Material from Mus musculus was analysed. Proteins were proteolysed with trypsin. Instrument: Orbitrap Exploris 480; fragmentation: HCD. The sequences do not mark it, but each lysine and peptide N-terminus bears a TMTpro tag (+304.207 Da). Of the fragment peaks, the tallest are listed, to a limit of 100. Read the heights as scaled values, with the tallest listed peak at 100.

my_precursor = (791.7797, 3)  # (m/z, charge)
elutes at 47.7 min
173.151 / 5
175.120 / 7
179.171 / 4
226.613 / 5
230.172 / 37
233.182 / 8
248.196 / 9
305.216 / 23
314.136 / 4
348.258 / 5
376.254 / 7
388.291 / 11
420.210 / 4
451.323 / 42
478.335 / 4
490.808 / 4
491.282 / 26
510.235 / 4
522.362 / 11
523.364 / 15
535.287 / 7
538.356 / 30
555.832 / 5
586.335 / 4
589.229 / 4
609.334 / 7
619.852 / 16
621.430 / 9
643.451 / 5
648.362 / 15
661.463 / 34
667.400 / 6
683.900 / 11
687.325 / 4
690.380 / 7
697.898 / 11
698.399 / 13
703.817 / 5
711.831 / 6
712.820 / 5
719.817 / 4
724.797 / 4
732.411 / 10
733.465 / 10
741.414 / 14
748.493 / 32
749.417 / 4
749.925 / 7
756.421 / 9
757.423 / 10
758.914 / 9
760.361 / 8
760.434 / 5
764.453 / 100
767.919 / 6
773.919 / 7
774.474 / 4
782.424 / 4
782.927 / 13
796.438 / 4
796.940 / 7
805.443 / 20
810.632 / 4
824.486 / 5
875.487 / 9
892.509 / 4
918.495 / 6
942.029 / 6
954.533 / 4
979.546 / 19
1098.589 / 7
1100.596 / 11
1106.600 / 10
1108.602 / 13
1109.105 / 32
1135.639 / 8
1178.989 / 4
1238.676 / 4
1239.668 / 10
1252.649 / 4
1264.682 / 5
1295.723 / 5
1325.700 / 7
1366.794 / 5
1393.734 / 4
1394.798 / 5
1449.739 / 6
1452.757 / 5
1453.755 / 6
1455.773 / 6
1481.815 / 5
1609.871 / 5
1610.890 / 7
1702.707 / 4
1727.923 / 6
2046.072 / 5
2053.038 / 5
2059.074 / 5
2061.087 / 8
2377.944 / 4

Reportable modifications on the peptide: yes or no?
None to report.

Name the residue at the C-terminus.
Lysine [K].

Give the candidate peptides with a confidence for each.
ADGKEEGVSQPESK (0.99)

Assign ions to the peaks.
[(305.22, "whole tag"), (314.14, "internal-PES"), (348.26, "a1"), (376.25, "b1"), (451.32, "y1"), (490.81, "b4 2+"), (491.28, "b2"), (538.36, "y2"), (619.85, "b6 2+"), (648.36, "b7 2+"), (667.40, "y3"), (697.90, "b8 2+"), (698.40, "b8 2+ iso1"), (732.41, "b9-H2O 2+"), (741.41, "b9 2+"), (764.45, "y4"), (796.44, "b10-H2O 2+"), (796.94, "b10-H2O 2+ iso1"), (805.44, "b10 2+"), (875.49, "y5-NH3"), (892.51, "y5"), (918.50, "b12 2+"), (942.03, "y12 2+"), (979.55, "y6"), (1135.64, "y8"), (1264.68, "y9"), (1295.72, "b7"), (1366.79, "a8"), (1393.73, "y10"), (1394.80, "b8"), (1481.82, "b9"), (1609.87, "b10")]

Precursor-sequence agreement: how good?
Theoretical m/z = 791.7741, thus error = +7.1 ppm.